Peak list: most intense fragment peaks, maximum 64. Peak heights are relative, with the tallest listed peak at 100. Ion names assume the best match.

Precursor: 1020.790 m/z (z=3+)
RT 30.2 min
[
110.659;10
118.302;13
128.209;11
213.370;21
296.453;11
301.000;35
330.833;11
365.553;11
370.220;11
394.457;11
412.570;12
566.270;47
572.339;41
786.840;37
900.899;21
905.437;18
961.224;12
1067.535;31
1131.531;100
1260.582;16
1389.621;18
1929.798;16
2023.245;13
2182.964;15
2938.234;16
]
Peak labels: y5 = 572.339 | y8 +DAM(+15.99) = 905.437 | y10 +PE = 1131.531 | y10 2+ = 566.270 | y11 +E = 1260.582 | y12 +E = 1389.621 | b14 2+ = 786.840 | b16 2+ +VE = 900.899 | y10-CH4SO = 1067.535
First choice: VQRPDGSEQTTEEDVEEPEDAM(+15.99)PK(+72.02)GAK, probability 0.40
Neutral mass: 3059.348 Da

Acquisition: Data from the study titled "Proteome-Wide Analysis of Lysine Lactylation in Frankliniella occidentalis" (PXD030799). Sample from Frankliniella sp. BIOUG14947-G11. Sample conditions: material: whole insect; extract: anti-lactyllysine immunoaffinity enrichment. Proteins were subjected to digestion with trypsin. Instrument used: Q Exactive HF. Fragmentation used: HCD.